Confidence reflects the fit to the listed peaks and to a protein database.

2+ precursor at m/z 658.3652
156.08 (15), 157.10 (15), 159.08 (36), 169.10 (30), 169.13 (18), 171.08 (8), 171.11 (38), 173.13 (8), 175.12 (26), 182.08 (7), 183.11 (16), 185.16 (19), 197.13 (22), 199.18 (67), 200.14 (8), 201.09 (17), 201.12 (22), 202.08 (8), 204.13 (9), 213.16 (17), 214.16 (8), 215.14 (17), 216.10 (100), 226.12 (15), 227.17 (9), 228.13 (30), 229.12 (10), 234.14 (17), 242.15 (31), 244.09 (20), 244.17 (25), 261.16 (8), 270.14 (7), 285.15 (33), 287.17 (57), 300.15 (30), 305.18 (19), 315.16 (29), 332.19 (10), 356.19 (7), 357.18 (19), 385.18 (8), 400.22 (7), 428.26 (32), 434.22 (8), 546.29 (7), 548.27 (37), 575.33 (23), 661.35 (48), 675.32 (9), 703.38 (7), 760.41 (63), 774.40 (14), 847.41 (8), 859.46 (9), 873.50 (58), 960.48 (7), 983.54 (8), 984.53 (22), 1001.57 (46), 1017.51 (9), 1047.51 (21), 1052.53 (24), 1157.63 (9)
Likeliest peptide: SAGVQIVLNEASK (confidence 0.99)
Molecular formula: C56H98N16O20 | Monoisotopic mass: 1314.7143 Da | Explained intensity: 46% | Bond coverage: 10 of 12 | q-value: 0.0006 | Neutral mass: 1314.716 Da | Residues the ladder does not order: S1-A2, S12-K13
Matched peaks: 159.08 -> b2 | 216.10 -> b3 | 228.13 -> internal AGV | 234.14 -> y2 | 285.15 -> internal GVQ | 287.17 -> y3-H2O | 305.18 -> y3 | 315.16 -> b4 | 356.19 -> internal AGVQ | 357.18 -> internal LNE | 434.22 -> y4 | 548.27 -> y5 | 661.35 -> y6 | 760.41 -> y7 | 873.50 -> y8 | 983.54 -> y9-H2O | 984.53 -> y9-NH3 | 1001.57 -> y9 | 1157.63 -> y11

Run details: Digest: trypsin. Acquisition details: instrument Q Exactive, fragmentation HCD.